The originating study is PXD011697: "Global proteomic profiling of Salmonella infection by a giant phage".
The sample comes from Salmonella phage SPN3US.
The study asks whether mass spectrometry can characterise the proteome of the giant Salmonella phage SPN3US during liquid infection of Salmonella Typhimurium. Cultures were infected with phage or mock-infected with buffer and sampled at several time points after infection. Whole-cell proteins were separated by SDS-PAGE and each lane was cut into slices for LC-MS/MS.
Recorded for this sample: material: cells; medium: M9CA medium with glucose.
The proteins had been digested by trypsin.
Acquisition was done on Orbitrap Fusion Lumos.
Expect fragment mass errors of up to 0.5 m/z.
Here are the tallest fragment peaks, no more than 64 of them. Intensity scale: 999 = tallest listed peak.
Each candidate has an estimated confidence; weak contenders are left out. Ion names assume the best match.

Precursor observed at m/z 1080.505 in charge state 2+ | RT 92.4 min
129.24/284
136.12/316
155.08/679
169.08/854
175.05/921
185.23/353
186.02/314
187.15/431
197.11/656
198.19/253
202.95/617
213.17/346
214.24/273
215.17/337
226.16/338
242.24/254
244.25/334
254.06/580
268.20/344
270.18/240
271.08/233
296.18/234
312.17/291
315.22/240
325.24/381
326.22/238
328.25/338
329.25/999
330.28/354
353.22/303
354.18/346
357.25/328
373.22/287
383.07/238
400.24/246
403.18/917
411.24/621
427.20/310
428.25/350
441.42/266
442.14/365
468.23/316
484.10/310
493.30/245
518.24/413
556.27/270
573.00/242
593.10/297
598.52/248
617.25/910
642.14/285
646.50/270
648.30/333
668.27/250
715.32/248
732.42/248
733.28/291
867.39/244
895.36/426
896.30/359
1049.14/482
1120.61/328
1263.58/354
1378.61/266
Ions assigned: 403.18 = y3 +LDR | 518.24 = y4 +D | 617.25 = y5 +V | 732.42 = y6 +D | 895.36 = y7 +Y | 202.95 = b2 +MA | 373.22 = b4 +IG | 668.27 = b7 +PVV | 715.32 = y6-NH3 | 175.05 = y1 or a2 | 136.12 = Y immonium
Proposed sequence: MAIGPVVDN(deam)GFYYDVDLDR
Confidence: 50%